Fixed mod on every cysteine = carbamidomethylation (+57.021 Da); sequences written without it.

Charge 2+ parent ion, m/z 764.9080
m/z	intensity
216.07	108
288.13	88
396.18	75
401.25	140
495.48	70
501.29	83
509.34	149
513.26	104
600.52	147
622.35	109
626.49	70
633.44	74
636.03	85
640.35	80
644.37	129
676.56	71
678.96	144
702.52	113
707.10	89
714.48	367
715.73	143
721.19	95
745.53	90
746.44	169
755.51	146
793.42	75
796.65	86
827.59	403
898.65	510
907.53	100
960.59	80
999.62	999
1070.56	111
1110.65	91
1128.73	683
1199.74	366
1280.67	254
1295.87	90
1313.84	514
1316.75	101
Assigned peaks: 288.13 is y2 +IR, 501.29 is y4 +NV, 714.48 is y6 +NV, 827.59 is y7 +L, 898.65 is y8 +A, 999.62 is y9 +T, 1128.73 is y10 +E, 1199.74 is y11 +A, 1313.84 is y12 +N, 216.07 is b2 +SQ, 401.25 is b4 +NA, 702.52 is b7 +ETA, 1110.65 is y10-H2O, 1295.87 is y12-H2O, 513.26 is b5-NH3, 600.52 is y5 or y11++
Ranked matches:
1. SQNAETALNVNVIR (99%)
Elemental formula: C63H109N21O23; Monoisotopic mass: 1527.8005 Da; Error: +0.6 ppm; Explained intensity: 65%; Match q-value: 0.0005; Stretches of unproven order: S1-Q2, N9-V10, N11-V12, I13-R14

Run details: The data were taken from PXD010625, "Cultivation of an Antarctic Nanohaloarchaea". Sample conditions: run type: fraction series; organism: Candidatus Nanohaloarchaeum antarcticus with Halorubrum lacusprofundi (enrichment co-culture); material: cells (whole cell protein extract); extract: SDS-PAGE gel slice, in-gel trypsin digest; fraction: gel slice 175-315 kDa. The peptides come from proteins digested with trypsin. Analysis was carried out on Orbitrap Fusion Lumos. Low-resolution MS/MS; allow 0.5 m/z on fragment masses.